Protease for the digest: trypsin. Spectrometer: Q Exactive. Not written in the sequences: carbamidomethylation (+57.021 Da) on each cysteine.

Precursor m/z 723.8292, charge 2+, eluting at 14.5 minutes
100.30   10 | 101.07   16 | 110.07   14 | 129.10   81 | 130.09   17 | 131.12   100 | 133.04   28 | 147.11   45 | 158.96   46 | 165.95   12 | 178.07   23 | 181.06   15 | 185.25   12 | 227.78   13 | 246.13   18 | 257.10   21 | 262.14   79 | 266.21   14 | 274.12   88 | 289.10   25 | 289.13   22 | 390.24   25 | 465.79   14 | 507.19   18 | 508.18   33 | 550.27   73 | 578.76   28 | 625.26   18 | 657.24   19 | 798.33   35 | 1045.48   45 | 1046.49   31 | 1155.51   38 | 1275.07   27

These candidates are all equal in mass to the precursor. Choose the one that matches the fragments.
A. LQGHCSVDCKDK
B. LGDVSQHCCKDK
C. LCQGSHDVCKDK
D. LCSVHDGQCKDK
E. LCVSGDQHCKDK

Answer: C, LCQGSHDVCKDK.

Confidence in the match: 0.99
What each peak is: 101.07 = immonium Q; 110.07 = immonium H; 129.10 = y1-H2O; 130.09 = y1-NH3; 133.04 = immonium C(cam); 147.11 = y1; 246.13 = a2; 262.14 = y2; 274.12 = b2; 289.10 = CQ internal; 289.13 = CK internal; 390.24 = y3; 550.27 = y4; 578.76 = y10-NH3++; 798.33 = b7; 1045.48 = y9; 1155.51 = y10-H2O